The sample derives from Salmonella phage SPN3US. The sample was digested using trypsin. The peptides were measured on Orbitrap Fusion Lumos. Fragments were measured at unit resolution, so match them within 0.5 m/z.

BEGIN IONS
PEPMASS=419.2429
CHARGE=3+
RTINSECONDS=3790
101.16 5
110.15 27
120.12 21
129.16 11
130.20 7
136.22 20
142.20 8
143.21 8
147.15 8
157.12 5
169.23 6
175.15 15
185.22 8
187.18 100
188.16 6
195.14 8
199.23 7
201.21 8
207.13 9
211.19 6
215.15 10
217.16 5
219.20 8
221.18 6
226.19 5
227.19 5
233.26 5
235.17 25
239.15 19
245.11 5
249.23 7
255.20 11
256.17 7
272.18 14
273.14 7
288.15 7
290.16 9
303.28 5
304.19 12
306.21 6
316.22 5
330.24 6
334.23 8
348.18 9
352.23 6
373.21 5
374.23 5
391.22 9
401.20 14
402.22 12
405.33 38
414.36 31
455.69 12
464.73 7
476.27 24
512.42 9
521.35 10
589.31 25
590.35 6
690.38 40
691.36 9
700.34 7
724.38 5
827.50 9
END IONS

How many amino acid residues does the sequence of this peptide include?
It has 11 residues.

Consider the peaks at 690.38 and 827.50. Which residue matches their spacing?
Measured gap 137.12 versus residue mass 137.06: a match to histidine (H).

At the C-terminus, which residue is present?
Arginine (R)

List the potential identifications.
TILTHTLGFPR
Match probability: 0.99

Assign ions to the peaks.
mz,ion
110.15,imm. H
120.12,imm. F
157.12,y(1)-H2O
175.15,y(1)
187.18,a(2)
215.15,b(2)
272.18,y(2)
334.23,b(6)^2
348.18,y(9)^3
391.22,b(7)^2
401.20,y(3)-H2O
405.33,y(7)-H2O^2
414.36,y(7)^2
464.73,y(8)^2
476.27,y(4)
512.42,y(9)-H2O^2
521.35,y(9)^2
589.31,y(5)
590.35,y(5) 13C
690.38,y(6)
691.36,y(6) 13C
827.50,y(7)